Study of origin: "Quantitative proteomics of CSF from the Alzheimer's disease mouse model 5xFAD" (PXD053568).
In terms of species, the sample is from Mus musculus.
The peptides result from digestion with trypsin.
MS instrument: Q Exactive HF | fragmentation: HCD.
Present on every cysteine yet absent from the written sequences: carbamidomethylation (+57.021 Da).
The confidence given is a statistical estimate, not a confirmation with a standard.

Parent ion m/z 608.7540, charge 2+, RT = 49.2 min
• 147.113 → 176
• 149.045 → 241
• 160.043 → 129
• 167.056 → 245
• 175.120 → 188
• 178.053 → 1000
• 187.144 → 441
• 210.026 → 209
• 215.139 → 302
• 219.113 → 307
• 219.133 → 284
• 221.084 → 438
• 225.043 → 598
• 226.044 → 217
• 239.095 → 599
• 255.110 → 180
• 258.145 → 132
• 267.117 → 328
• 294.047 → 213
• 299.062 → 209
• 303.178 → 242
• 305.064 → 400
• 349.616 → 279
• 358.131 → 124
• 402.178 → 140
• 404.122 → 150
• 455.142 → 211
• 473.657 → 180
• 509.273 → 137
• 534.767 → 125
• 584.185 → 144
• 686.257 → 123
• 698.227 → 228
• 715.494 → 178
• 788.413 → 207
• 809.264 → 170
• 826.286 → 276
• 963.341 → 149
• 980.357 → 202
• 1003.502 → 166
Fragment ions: [(219.133, "y_2"), (455.142, "b_3"), (584.185, "b_4"), (698.227, "b_5"), (826.286, "b_6"), (809.264, "b_6-17"), (980.357, "b_8-18"), (267.117, "a_2")]
Likeliest peptide: YMCENQATIS
Probability: 0.99
Modified residues: only the fixed ones; Chemical formula: C49H77N13O19S2; Mass error: +2.8 ppm; Share of listed intensity explained: 18%; Backbone bonds with an ion: 5 of 9; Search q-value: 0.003; Protein match: Albumin (Alb, P07724); Residues: 287-296; Protein's organism: Mus musculus; Neutral mass: 1215.493 Da; Order taken from the database: Y1-C3, A7-T8, I9-S10